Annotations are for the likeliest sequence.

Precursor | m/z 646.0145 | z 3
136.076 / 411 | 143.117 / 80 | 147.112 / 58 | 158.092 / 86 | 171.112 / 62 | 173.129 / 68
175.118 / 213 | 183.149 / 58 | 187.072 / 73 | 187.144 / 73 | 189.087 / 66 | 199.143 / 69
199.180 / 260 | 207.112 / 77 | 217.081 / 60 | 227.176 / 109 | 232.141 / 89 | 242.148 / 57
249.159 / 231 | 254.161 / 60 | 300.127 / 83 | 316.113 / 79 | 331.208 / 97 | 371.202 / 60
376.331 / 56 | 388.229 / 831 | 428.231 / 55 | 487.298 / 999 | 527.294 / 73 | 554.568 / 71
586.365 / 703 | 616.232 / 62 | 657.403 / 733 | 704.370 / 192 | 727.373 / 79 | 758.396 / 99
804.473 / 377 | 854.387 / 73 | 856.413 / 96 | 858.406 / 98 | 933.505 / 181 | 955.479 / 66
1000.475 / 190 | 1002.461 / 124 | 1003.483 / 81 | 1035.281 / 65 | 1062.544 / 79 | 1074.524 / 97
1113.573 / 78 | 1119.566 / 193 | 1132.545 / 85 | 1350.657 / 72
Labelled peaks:
m/z 136.076: imm(Y)
m/z 143.117: IG-CO internal
m/z 158.092: y1-NH3
m/z 171.112: IG internal
m/z 175.118: y1
m/z 187.072: GE internal
m/z 199.143: VV internal
m/z 232.141: y2
m/z 242.148: QI internal
m/z 249.159: a2
m/z 300.127: NGQ internal
m/z 316.113: GEE internal
m/z 331.208: y3
m/z 371.202: y4-NH3
m/z 388.229: y4
m/z 487.298: y5
m/z 586.365: y6
m/z 657.403: y7
m/z 704.370: b6
m/z 804.473: y8
m/z 933.505: y9
m/z 1062.544: y10
m/z 1119.566: y11
m/z 1132.545: b10
m/z 1350.657: b12
Proposed peptide: LYKNGQIGEEFAVVGVGR
Chance of being right: 99%
Lower-ranked matches: n/a
Modifications: none
Elemental formula: C87H138N24O26
Monoisotopic mass: 1935.0214 Da
Precursor error: +0.1 ppm
Explained intensity: 72%
Cleavages seen: 12 of 17
Protein match: Glucose-6-phosphate 1-dehydrogenase (zwf, A0ABN3ZDJ3)
Location: 33-50
Neutral mass: 1935.022 Da

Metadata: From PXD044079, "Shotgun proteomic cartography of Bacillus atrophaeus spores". Taxonomy: Bacillus atrophaeus ATCC 9372. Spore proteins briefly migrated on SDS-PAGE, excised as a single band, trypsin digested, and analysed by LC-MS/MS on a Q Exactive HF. Peptides were generated by digestion with trypsin. The mass spectrometer was Q Exactive HF.